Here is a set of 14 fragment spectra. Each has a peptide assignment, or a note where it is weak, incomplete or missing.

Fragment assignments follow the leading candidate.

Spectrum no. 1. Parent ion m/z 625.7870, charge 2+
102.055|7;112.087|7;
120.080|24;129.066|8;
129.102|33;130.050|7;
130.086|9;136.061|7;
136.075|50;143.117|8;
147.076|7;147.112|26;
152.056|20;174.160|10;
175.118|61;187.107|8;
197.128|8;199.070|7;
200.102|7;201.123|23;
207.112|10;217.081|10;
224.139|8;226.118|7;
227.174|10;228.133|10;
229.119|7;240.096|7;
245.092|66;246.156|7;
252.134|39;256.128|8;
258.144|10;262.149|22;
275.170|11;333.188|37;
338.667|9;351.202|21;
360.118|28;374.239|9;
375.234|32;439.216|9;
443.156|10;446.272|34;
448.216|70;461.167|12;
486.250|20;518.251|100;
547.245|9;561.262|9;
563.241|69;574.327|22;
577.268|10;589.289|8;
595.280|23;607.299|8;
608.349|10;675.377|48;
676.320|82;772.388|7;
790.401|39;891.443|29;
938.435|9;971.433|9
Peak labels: 175.118 is y1 +R, 246.156 is y2 +A, 333.188 is y3 +S, 446.272 is y4 +I, 574.327 is y5 +Q, 675.377 is y6 +T, 790.401 is y7 +D, 891.443 is y8 +T, 245.092 is b2 +FN[-17.0265], 360.118 is b3 +D, 461.167 is b4 +T, 772.388 is y7-H2O, 443.156 is b4-H2O, 112.087 is R-NH3 immonium, 120.080 is F immonium
Top hit: FN[-17.0265]DTDTQISAR
Confidence: moderate, 70%
Next best: n/a
Measured neutral mass: 1249.559 Da

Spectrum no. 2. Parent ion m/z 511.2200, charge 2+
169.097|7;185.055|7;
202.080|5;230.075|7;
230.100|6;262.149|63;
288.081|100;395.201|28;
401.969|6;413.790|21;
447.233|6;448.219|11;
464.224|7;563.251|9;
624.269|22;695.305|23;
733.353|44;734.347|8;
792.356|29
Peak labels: 395.201 is y3 +GYR, 624.269 is y5 +NN[+0.9840], 695.305 is y6 +A, 792.356 is y7 +P, 230.075 is b2 +DN, 202.080 is a2
Top hit: DNPANN[+0.9840]GYR
Confidence: high, 95%
Next best: DNPAN[+0.9840]NGYR, very low, 5%
Same sequence; the site is what is uncertain.
Chemical formula: C41H60N14O17
Calculated mass: 1020.4261 Da
Mass error: -0.6 ppm
Explained intensity: 28%
Measured neutral mass: 1020.425 Da
Residues whose order the peaks leave open: D1-N2, N5-N6, G7-R9

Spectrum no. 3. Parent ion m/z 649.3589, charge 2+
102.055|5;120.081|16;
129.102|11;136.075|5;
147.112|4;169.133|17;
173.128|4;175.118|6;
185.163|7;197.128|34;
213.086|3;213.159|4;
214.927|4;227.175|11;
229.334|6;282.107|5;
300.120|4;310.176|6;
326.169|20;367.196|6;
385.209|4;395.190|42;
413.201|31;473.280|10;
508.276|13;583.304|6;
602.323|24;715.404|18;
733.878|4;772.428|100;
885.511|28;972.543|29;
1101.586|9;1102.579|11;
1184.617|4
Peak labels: 175.118 is y1 +R, 473.280 is y4 +NLA, 602.323 is y5 +E, 715.404 is y6 +L, 772.428 is y7 +G, 885.511 is y8 +L, 972.543 is y9 +S, 1101.586 is y10 +E, 197.128 is b2 +[+26.0157]-LG, 326.169 is b3 +E, 413.201 is b4 +S, 583.304 is b6 +LG, 395.190 is b4-H2O, 508.276 is b5-H2O, 169.133 is a2, 385.209 is a4, 102.055 is E immonium
Top hit: [+26.0157]-LGESLGLENLAR
Confidence: high, 90%
Next best: n/a
Calculated mass: 1296.7038 Da
Mass error: -0.4 ppm
Explained intensity: 78%
Measured neutral mass: 1296.703 Da
Residues whose order the peaks leave open: L1-G2, N9-A11

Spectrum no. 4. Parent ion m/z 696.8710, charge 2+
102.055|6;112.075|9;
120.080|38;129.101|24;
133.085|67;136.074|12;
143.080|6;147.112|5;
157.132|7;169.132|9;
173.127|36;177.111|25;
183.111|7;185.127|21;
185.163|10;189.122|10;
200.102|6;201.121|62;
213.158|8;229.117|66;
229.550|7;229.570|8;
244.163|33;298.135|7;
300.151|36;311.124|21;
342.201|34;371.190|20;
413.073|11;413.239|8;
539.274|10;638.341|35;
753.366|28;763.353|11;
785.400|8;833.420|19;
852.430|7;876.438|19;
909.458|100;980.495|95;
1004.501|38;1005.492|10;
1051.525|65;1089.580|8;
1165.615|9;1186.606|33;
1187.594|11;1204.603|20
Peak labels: 189.122 is y2 +LG, 753.366 is y7, 852.430 is y8 +V, 909.458 is y9 +G, 980.495 is y10 +A, 1051.525 is y11 +A, 229.117 is b2 +LD, 342.201 is b3 +L, 413.239 is b4 +A, 876.438 is b9, 1004.501 is b10 +Q, 1204.603 is b12 +IS, 1186.606 is b12-H2O, 1187.594 is b12-NH3, 201.121 is a2, 143.080 is int. AA, 157.132 is int. LA-CO, 185.127 is int. LA, 200.102 is int. AAG, 300.151 is int. DLA, 371.190 is int. DLAA
Top hit: LDLAAGVDVQISLG with a sodium ion in place of a proton (+21.982 Da) (unlocalised)
Confidence: high, 90%
Next best: n/a
Measured neutral mass: 1391.727 Da

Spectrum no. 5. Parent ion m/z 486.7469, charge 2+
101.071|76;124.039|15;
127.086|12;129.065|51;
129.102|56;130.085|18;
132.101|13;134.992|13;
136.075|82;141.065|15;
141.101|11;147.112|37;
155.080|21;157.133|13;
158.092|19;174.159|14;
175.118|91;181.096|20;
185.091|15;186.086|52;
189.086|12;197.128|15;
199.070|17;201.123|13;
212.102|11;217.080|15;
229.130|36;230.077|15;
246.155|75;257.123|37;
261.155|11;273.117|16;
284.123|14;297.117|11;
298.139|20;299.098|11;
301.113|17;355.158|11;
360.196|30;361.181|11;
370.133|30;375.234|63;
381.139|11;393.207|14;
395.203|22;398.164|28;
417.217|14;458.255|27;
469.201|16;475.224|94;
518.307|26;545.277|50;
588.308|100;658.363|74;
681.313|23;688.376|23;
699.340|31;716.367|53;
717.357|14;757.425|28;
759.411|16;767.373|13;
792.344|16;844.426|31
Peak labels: 175.118 is y1 +R, 246.155 is y2 +A, 361.181 is y3 +N[+0.9840], 475.224 is y4 +N, 588.308 is y5 +L, 716.367 is y6 +Q, 844.426 is y8 +GA, 129.065 is b2 +GA, 186.086 is b3 +G, 257.123 is b4 +A, 229.130 is y2-NH3, 699.340 is y6-NH3, 101.071 is a2, 158.092 is a3, 230.077 is int. NN[+0.9840], 301.113 is int. NN[+0.9840]A
Top hit: GAGAQLNN[+0.9840]AR
Confidence: high, 85%
Next best: GAGAQLN[+0.9840]NAR, very low, 10%
Same sequence; the site is what is uncertain.
Chemical formula: C38H65N15O15
Calculated mass: 971.4785 Da
Mass error: +0.8 ppm
Explained intensity: 43%
Measured neutral mass: 971.479 Da
Residues whose order the peaks leave open: G1-A2

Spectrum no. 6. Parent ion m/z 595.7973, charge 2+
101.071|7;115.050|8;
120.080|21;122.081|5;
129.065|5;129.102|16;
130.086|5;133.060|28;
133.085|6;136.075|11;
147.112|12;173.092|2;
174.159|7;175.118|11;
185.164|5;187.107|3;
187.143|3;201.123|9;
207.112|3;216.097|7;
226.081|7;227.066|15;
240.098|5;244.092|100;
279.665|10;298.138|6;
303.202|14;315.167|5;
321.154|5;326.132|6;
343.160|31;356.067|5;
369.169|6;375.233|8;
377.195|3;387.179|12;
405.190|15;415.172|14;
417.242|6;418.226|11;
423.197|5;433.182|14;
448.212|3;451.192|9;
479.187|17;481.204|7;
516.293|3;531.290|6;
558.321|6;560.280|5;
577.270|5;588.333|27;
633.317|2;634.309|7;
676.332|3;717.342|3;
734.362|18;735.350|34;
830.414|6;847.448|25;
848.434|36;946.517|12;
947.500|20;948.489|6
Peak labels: 147.112 is y1 +K, 303.202 is y3 +GV, 418.226 is y4 +N[+0.9840], 735.350 is y7 +TTD, 848.434 is y8 +I, 947.500 is y9 +V, 244.092 is b2 +DQ, 343.160 is b3 +V, 129.102 is y1-H2O, 130.086 is y1-NH3, 717.342 is y7-H2O, 226.081 is b2-H2O, 227.066 is b2-NH3, 326.132 is b3-NH3, 216.097 is a2, 315.167 is a3, 101.071 is Q immonium
Top hit: DQVITTDN[+0.9840]GVK
Confidence: high, 95%
Next best: n/a
Chemical formula: C49H83N13O21
Calculated mass: 1189.5826 Da
Mass error: -2.2 ppm
Explained intensity: 45%
Measured neutral mass: 1189.580 Da
Residues whose order the peaks leave open: D1-Q2, T5-D7, G9-V10

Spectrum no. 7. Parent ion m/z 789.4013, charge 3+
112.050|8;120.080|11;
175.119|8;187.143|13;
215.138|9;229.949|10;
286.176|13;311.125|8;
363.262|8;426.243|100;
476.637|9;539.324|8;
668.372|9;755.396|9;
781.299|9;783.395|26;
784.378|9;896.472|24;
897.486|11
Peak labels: 175.119 is y1 +R, 426.243 is y4 +PPG, 539.324 is y5 +L, 668.372 is y6 +E, 783.395 is y7 +D, 896.472 is y8 +I, 215.138 is b2 +TL, 286.176 is b3 +A, 187.143 is a2
Top hit: TLAMTAYADLETSVIDELPPGR with an M+3 precursor
Confidence: high, 90%
Next best: n/a
Chemical formula: C103H167N25O36S
Calculated mass: 2362.1726 Da
Explained intensity: 70%
Measured neutral mass: 2365.182 Da (M+3 peak)
Residues whose order the peaks leave open: T1-L2, M4-V14, P19-G21

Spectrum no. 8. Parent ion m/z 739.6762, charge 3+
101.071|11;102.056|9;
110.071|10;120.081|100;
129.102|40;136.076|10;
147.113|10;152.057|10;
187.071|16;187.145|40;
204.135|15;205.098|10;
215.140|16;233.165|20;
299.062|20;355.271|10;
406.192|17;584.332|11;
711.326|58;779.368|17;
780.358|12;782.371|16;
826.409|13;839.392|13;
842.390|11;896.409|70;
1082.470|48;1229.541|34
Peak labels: 147.113 is y1 +K, 204.135 is y2 +G, 406.192 is y4 +SD, 711.326 is y7 +GTF, 782.371 is y8 +A, 839.392 is y9 +G, 896.409 is y10 +G, 1082.470 is y12 +GE, 1229.541 is y13 +F, 215.140 is b2 +TL, 129.102 is y1-H2O, 842.390 is b8-NH3, 187.145 is a2, 187.071 is int. GE, 205.098 is int. FG, 101.071 is Q immonium, 102.056 is E immonium, 120.081 is F immonium
Top hit: TLNTESNVQFGEGGAGTFSDGK with an M+1 precursor
Confidence: high, 90%
Next best: n/a
Chemical formula: C93H142N26O37
Calculated mass: 2215.0029 Da
Explained intensity: 80%
Measured neutral mass: 2216.007 Da (M+1 peak)
Residues whose order the peaks leave open: T1-L2, N3-Q9, G11-E12, G16-F18, S19-D20

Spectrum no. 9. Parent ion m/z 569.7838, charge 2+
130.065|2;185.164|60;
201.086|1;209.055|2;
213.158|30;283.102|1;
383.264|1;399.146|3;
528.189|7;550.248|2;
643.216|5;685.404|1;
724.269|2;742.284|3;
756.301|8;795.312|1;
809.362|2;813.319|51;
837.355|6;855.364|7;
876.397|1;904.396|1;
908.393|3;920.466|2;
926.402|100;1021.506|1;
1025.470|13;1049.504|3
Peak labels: 399.146 is y4, 528.189 is y5 +E, 643.216 is y6 +D, 756.301 is y7 +L, 813.319 is y8 +G, 926.402 is y9 +I, 1025.470 is y10 +V, 213.158 is b2 +IV, 383.264 is b4 +IG, 1049.504 is b10, 795.312 is y8-H2O, 908.393 is y9-H2O, 185.164 is a2, 1021.506 is a10
Top hit: IVIGLDETGEA plus a sodium ion in place of a proton (+21.982 Da), site not determined
Confidence: high, 90%
Next best: n/a
Measured neutral mass: 1137.553 Da

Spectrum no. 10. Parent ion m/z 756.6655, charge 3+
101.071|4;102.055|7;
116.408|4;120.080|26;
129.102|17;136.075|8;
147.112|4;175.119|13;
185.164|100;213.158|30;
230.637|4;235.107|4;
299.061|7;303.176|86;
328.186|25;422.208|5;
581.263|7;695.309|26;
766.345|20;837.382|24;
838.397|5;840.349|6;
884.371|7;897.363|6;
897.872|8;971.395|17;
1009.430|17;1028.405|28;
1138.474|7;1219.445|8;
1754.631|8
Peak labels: 175.119 is y1 +R, 303.176 is y2 +Q, 581.263 is y4 +YD, 695.309 is y5 +N, 766.345 is y6 +A, 837.382 is y7 +A, 1009.430 is y9 +GD, 1138.474 is y10 +E, 840.349 is y15++, 897.363 is y16++ +N, 1028.405 is y18++ +DF, 213.158 is b2 +LV, 328.186 is b3 +D, 884.371 is b8, 185.164 is a2, 101.071 is Q immonium, 102.055 is E immonium, 120.080 is F immonium, 136.075 is Y immonium, 897.872 is y16++ iso1
Top hit: LVDFNTGDFVEGDAANYDQR and a sodium ion in place of a proton (+21.982 Da), position not fixed by the fragments
Confidence: high, 90%
Next best: n/a
Measured neutral mass: 2266.975 Da

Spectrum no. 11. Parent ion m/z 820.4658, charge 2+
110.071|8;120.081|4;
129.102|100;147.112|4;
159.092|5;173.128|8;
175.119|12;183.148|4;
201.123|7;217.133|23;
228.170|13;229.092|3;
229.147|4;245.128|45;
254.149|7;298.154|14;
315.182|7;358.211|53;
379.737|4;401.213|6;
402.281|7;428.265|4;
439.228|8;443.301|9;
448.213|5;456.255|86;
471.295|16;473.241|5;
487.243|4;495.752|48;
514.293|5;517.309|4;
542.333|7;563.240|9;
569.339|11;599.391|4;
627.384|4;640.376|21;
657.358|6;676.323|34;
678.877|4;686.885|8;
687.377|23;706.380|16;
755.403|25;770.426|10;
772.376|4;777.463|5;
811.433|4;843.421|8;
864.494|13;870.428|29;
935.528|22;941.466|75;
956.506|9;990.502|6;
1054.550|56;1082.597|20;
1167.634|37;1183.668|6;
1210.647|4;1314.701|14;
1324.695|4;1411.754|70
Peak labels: 175.119 is y1 +R, 456.255 is y4 +PPS, 569.339 is y5 +L, 640.376 is y6 +A, 755.403 is y7 +D, 870.428 is y8 +D, 941.466 is y9 +A, 1054.550 is y10 +I, 1167.634 is y11 +L, 1314.701 is y12 +F, 1411.754 is y13 +P, 706.380 is y13++, 770.426 is y14++ +K, 228.170 is b2 +VK, 1183.668 is b11, 439.228 is y4-NH3, 217.133 is int. PF-CO, 245.128 is int. PF, 358.211 is int. PFL, 471.295 is int. PFLI, 542.333 is int. PFLIA, 657.358 is int. PFLIAD, 120.081 is F immonium
Top hit: VKPFLIADDALPPSR with an M+1 precursor
Confidence: very high, 99%
Next best: n/a
Chemical formula: C76H123N19O21
Calculated mass: 1637.9141 Da
Explained intensity: 58%
Measured neutral mass: 1638.917 Da (M+1 peak)
Residues whose order the peaks leave open: P12-S14

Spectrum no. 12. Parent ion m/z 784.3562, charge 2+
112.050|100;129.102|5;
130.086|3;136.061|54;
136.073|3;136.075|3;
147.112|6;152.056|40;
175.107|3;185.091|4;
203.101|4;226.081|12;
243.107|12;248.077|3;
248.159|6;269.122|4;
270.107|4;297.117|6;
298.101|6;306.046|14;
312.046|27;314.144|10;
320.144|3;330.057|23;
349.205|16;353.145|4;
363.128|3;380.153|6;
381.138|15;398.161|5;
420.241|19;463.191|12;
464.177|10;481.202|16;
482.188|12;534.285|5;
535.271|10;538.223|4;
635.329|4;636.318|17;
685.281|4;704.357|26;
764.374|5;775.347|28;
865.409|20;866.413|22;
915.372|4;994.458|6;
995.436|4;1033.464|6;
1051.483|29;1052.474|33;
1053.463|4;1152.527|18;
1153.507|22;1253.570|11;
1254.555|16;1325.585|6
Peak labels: no assignments
Top hit: unassigned
Measured neutral mass: 1566.698 Da

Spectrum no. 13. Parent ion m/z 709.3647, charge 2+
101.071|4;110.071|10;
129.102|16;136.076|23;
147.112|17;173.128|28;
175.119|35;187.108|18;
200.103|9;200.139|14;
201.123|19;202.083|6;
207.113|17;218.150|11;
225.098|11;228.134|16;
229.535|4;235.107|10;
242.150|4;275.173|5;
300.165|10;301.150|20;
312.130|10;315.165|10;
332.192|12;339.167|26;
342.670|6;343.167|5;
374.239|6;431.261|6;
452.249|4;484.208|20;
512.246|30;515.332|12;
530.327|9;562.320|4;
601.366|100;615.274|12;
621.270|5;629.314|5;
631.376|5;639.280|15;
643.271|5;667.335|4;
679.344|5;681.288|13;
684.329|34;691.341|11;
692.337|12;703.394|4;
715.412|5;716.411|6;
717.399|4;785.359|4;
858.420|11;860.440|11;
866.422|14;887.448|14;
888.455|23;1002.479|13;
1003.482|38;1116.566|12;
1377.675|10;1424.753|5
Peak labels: 147.112 is y1 +K, 218.150 is y2 +A, 332.192 is y3 +N, 431.261 is y4 +V, 530.327 is y5 +V, 715.412 is y7 +GQ, 887.448 is y9 +GD, 1002.479 is y10 +D, 187.108 is b2 +VS, 301.150 is b3 +N, 129.102 is y1-H2O, 200.139 is y2-H2O, 201.123 is y2-NH3, 315.165 is y3-NH3, 101.071 is Q immonium, 716.411 is y7 iso1, 888.455 is y9 iso1, 1003.482 is y10 iso1
Top hit: VSNLDGDGQVVNAK with an M+2 precursor
Confidence: very high, 99%
Next best: n/a
Chemical formula: C58H98N18O23
Calculated mass: 1414.7052 Da
Explained intensity: 29%
Measured neutral mass: 1416.715 Da (M+2 peak)
Residues whose order the peaks leave open: V1-S2, G6-D7, G8-Q9

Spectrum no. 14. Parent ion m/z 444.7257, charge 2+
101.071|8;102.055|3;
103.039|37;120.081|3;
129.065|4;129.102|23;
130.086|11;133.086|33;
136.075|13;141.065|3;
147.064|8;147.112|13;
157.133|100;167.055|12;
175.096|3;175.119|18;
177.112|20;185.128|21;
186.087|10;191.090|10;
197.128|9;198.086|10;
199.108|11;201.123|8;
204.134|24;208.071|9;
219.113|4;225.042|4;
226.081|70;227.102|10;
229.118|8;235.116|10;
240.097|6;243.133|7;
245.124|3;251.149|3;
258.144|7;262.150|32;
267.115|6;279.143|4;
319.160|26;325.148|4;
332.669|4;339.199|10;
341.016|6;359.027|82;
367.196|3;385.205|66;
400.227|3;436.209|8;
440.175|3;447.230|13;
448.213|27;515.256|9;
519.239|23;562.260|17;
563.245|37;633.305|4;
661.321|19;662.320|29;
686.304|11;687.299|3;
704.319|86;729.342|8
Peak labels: 147.112 is y1 +K, 204.134 is y2 +G, 319.160 is y3 +N[+0.9840], 519.239 is y5 +AE, 704.319 is y7 +GQ, 185.128 is b2 +AI, 129.102 is y1-H2O, 130.086 is y1-NH3, 686.304 is y7-H2O, 687.299 is y7-NH3, 157.133 is a2, 436.209 is precursor-NH3++, 101.071 is Q immonium, 102.055 is E immonium
Top hit: AIGQAEN[+0.9840]GK
Confidence: very high, 99%
Next best: n/a
Chemical formula: C36H61N11O15
Calculated mass: 887.4349 Da
Mass error: +2.2 ppm
Explained intensity: 33%
Measured neutral mass: 887.437 Da
Residues whose order the peaks leave open: A1-I2, G3-Q4, A5-E6

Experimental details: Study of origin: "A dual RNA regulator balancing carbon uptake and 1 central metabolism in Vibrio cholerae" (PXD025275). Source species: Vibrio cholerae O1 biovar El Tor str. N16961. Co-immunoprecipitation proteomics to identify proteins binding the small protein VcdP in Vibrio cholerae. Wild-type cells carrying an empty vector control or a SPA-tagged VcdP over-expression plasmid were pulled down with anti-FLAG antibody, in three replicates each. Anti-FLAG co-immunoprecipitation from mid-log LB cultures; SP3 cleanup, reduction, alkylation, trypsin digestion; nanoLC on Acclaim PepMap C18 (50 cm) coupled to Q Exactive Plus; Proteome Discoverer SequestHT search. Sample details: material: cell lysate immunoprecipitate; genotype: wild type with SPA-tagged vcdP over-expression plasmid; treatment: anti-FLAG pull-down; medium: LB; time: mid-log phase. For digestion, trypsin was used. Instrument: Q Exactive Plus (fragmentation by HCD).